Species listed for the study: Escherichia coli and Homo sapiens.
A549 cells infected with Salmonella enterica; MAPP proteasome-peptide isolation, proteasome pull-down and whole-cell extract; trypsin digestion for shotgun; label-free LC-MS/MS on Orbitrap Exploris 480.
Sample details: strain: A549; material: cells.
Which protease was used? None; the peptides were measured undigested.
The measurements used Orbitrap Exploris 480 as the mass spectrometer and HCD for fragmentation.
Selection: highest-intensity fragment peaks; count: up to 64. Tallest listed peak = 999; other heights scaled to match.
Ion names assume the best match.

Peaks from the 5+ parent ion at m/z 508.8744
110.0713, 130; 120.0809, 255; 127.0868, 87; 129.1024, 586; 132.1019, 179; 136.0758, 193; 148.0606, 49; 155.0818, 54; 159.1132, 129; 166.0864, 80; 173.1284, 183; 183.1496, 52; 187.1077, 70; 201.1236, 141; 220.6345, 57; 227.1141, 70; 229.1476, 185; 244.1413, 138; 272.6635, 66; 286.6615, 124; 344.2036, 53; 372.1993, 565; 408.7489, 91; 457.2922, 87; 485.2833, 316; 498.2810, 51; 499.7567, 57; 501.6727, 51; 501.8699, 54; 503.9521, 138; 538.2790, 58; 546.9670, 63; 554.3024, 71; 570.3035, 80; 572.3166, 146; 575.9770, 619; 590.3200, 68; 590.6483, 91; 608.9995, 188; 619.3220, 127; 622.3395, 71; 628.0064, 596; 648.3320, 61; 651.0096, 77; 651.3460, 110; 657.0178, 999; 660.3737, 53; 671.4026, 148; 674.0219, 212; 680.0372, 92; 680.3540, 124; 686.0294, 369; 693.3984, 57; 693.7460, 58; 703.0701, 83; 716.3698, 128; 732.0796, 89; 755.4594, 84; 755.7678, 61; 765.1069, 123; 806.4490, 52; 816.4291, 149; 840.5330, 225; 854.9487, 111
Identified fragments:
110.0713: imm. H
132.1019: y_1
159.1132: VS-CO internal
187.1077: VS internal
201.1236: y_2-H2O
227.1141: b_2-NH3
244.1413: b_2
286.6615: b_5++
344.2036: a_3
372.1993: b_3
408.7489: y_6++
457.2922: a_4
485.2833: b_4
503.9521: y_12+++
546.9670: y_13+++
554.3024: b_5-H2O
572.3166: b_5
575.9770: y_14+++
608.9995: y_15+++
628.0064: y_16+++
657.0178: y_17+++
686.0294: y_18+++
716.3698: b_7
854.9487: y_14-NH3++
Leading candidate: SRQLSSGVSEIRHTADRWRVSL
Assignment confidence: high, 99%
Other contenders: none in contention
PTMs: none; Monoisotopic mass: 2539.3368 Da; Precursor error: -0.5 ppm; Share of listed intensity explained: 56%; Neutral mass: 2539.336 Da; Residues the ladder does not order: S1-R2, I11-D16, R17-S21